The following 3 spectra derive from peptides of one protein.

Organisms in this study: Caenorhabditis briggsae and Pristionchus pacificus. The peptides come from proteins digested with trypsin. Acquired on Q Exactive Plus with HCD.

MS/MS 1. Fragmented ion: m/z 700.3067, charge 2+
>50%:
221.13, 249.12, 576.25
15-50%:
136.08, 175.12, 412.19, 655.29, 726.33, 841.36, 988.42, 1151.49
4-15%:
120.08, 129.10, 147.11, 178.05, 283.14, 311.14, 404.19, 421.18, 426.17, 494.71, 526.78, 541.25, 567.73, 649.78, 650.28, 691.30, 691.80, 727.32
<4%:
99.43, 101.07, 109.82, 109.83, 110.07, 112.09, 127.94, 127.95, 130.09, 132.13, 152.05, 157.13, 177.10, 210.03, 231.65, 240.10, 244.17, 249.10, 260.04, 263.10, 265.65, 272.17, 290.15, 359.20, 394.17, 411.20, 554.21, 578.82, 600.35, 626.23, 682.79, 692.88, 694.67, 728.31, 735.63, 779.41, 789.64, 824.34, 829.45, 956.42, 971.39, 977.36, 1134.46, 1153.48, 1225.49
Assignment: TFYFDANHNDR
Reliability: 0.99
Competing matches: none
Peak annotations:
* 110.07 = immonium H
* 112.09 = immonium R-NH3
* 120.08 = immonium F
* 136.08 = immonium Y
* 175.12 = y1
* 221.13 = a2
* 249.12 = b2
* 263.10 = int(FD)
* 283.14 = int(FY-CO)
* 290.15 = y2
* 311.14 = int(FY)
* 394.17 = b3-H2O
* 404.19 = y3
* 412.19 = b3
* 421.18 = y7++
* 426.17 = int(YFD)
* 494.71 = y8++
* 541.25 = y4
* 567.73 = y9-NH3++
* 576.25 = y9++
* 649.78 = y10++
* 650.28 = y10++ M+1
* 655.29 = y5
* 691.30 = precursor-H2O++
* 691.80 = precursor-NH3++
* 726.33 = y6
* 824.34 = y7-NH3
* 841.36 = y7
* 971.39 = y8-NH3
* 988.42 = y8
* 1134.46 = y9-NH3
* 1151.49 = y9
* 1225.49 = b10

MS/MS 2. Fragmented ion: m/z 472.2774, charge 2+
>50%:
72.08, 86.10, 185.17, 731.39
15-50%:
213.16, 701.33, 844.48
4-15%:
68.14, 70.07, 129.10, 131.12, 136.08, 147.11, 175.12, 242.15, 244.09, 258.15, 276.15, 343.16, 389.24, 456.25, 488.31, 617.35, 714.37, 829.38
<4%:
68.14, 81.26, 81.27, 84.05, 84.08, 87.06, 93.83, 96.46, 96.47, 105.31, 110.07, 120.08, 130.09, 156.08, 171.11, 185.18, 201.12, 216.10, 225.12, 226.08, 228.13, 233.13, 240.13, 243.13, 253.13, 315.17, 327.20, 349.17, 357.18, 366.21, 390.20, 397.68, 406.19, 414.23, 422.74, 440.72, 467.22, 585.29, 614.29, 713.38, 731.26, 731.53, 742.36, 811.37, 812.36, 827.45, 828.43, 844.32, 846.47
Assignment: VLNEVIEK
Reliability: 0.99
Competing matches: none
Peak annotations:
* 72.08 = immonium V
* 84.05 = immonium E-H2O
* 84.08 = immonium K-NH3
* 86.10 = immonium L/I
* 87.06 = immonium N
* 129.10 = y1-H2O
* 130.09 = y1-NH3
* 147.11 = y1
* 185.17 = a2
* 213.16 = b2
* 225.12 = int(IE-H2O)
* 226.08 = int(NE-H2O)
* 228.13 = int(LN)
* 243.13 = int(IE)
* 244.09 = int(NE)
* 258.15 = y2-H2O
* 276.15 = y2
* 327.20 = b3
* 343.16 = int(NEV)
* 357.18 = int(LNE)
* 389.24 = y3
* 414.23 = y7-NH3++
* 422.74 = y7++
* 456.25 = b4
* 488.31 = y4
* 617.35 = y5
* 713.38 = y6-H2O
* 714.37 = y6-NH3
* 731.39 = y6
* 827.45 = y7-NH3
* 844.48 = y7

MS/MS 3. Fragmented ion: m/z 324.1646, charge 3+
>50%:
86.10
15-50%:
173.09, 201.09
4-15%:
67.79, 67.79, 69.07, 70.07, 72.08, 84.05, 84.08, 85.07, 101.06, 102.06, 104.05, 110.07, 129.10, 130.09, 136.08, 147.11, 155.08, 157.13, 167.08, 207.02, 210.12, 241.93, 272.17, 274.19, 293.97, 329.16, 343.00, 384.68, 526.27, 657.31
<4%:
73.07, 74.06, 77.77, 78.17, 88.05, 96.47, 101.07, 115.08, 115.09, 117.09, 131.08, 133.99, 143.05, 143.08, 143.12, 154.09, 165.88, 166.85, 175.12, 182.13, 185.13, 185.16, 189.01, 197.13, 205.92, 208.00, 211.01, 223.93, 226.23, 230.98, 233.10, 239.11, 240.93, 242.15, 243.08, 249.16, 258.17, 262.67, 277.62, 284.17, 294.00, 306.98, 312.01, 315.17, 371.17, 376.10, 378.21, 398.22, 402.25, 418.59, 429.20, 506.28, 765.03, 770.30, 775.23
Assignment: IAEMGANHK
Reliability: 0.99
Competing matches: none
Peak annotations:
* 74.06 = y1++
* 84.05 = immonium E-H2O
* 84.08 = immonium K-NH3
* 86.10 = immonium L/I
* 102.06 = immonium E
* 104.05 = immonium M
* 110.07 = immonium H
* 129.10 = y1-H2O
* 130.09 = y1-NH3
* 147.11 = y1
* 157.13 = a2
* 173.09 = int(AE-CO)
* 185.13 = b2
* 201.09 = int(AE)
* 284.17 = y2
* 329.16 = y6++
* 384.68 = y7-H2O++
* 398.22 = y3
* 429.20 = y8++
* 526.27 = y5
* 657.31 = y6

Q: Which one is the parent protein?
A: Plp-1 (WBGene00277132, A0A8R1YXJ2, Pristionchus pacificus).

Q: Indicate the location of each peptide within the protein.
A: IAEMGANHK (47-55), TFYFDANHNDR (180-190), VLNEVIEK (222-229).

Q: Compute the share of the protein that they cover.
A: 28 of 239 residues covered (12%).